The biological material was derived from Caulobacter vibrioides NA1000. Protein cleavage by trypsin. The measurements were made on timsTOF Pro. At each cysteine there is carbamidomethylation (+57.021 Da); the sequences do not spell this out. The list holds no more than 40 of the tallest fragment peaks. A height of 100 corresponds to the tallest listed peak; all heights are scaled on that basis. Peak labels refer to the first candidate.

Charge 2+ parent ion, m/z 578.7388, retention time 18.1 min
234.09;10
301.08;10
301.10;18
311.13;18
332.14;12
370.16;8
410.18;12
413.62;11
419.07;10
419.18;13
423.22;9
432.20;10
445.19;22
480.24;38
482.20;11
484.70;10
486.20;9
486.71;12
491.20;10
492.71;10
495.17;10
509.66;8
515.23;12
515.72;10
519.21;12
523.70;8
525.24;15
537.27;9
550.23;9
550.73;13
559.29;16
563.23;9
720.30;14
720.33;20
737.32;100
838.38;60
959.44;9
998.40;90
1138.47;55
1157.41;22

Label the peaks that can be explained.
y3	423.22
y4	480.24
y6	737.32
y7	838.38
y8	998.40
y9 2+	550.23
y5-H2O	559.29
y6-NH3	720.30
b3-H2O	301.10

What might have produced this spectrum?
- GTCTCPGFEK (99%)

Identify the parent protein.
SWIM zinc finger family protein (CCNA_03596, A0A0H3CC00), residues 63 to 72.

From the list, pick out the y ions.
y3, y4, y6, y7, y8 and y9.